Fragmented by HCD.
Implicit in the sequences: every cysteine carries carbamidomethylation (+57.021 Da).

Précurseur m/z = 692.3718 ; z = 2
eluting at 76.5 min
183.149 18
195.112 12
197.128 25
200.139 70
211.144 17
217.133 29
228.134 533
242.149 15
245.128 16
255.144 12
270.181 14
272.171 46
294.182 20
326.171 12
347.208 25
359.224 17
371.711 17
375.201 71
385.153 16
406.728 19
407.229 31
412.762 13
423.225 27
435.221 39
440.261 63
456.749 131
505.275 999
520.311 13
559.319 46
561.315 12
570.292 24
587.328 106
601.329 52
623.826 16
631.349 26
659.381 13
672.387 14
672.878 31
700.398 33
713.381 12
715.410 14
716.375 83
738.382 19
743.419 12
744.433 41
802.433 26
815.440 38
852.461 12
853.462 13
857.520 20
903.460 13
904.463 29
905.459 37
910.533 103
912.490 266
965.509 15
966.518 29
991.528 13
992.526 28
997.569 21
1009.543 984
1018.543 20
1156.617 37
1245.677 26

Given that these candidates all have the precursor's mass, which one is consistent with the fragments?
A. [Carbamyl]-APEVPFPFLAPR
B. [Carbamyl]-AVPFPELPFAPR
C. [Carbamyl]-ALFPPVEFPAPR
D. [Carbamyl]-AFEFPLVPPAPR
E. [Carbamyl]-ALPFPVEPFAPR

C - [Carbamyl]-ALFPPVEFPAPR.

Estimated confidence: high
What each peak is: 195.112 internal PP, 197.128 internal PV, 200.139 a2, 217.133 internal FP-CO, 228.134 b2, 245.128 internal FP, 255.144 y2-NH3, 272.171 y2, 294.182 internal PPV, 326.171 internal PVE, 347.208 a3, 375.201 b3, 423.225 internal PPVE, 440.261 y4, 456.749 y8(2+), 505.275 y9(2+), 570.292 internal PPVEF, 587.328 y5, 716.375 y6, 815.440 y7, 912.490 y8, 991.528 y9-H2O, 992.526 y9-NH3, 1009.543 y9, 1156.617 y10